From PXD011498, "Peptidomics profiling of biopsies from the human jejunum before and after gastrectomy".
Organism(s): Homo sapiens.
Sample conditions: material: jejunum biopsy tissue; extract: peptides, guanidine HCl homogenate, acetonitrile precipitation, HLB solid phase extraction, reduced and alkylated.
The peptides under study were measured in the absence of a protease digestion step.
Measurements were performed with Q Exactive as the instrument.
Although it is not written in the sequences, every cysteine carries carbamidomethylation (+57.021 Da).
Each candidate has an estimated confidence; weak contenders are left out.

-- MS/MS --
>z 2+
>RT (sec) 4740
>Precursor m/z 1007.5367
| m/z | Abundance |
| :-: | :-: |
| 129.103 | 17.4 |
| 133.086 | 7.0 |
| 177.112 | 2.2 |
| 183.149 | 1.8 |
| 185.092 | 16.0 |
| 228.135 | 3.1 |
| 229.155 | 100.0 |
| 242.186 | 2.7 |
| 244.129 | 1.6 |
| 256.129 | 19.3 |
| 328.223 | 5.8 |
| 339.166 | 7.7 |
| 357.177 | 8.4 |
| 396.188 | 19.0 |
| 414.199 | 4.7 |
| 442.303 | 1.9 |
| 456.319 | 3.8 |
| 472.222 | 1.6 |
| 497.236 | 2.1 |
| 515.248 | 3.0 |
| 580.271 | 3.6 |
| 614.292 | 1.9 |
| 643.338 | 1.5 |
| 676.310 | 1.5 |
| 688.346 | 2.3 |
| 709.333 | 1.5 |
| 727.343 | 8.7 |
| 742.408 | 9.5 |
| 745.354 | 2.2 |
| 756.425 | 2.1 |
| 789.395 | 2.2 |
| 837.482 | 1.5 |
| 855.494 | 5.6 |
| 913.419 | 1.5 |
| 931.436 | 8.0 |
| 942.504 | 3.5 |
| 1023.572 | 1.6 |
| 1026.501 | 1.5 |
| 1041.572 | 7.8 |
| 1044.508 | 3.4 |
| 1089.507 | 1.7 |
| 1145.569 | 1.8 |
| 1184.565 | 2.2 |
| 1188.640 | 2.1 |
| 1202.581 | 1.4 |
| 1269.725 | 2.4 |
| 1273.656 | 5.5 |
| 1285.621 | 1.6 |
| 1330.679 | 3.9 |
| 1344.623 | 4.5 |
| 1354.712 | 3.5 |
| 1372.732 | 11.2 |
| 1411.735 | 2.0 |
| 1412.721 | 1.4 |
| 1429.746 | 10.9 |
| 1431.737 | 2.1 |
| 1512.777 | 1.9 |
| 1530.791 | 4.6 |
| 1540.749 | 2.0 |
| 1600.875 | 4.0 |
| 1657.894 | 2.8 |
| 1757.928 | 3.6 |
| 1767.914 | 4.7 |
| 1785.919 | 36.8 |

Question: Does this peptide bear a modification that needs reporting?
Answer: Yes. Reportable: acetylation on the N-terminus.

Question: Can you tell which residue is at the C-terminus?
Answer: Residue: leucine or isoleucine (L/I).

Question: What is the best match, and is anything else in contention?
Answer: {"[Acetyl]-AAATGPSFWLGNETLKVPL": "99%"}

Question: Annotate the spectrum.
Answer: 185.092 b(2), 228.135 a(3), 229.155 y(2), 242.186 internal-LK, 244.129 internal-AAT, 256.129 b(3), 328.223 y(3), 339.166 b(4)-H2O, 357.177 b(4), 396.188 b(5)-H2O, 414.199 b(5), 442.303 internal-TLKV, 456.319 y(4), 580.271 b(7)-H2O, 688.346 internal-PSFWLG, 727.343 b(8)-H2O, 745.354 b(8), 913.419 b(9)-H2O, 931.436 b(9), 942.504 y(18)-NH3^2+, 1026.501 b(10)-H2O, 1044.508 b(10), 1269.725 y(11), 1344.623 b(13), 1540.749 b(15)-H2O, 1600.875 y(14), 1657.894 y(15), 1757.928 a(17), 1767.914 b(17)-H2O, 1785.919 b(17)

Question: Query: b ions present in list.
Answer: b2, b3, b4, b5, b8, b9, b10, b13 and b17.

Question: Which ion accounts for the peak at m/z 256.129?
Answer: Peak at m/z 256.129, assigned b(3): the first 3 residues (AAA), charge 1+.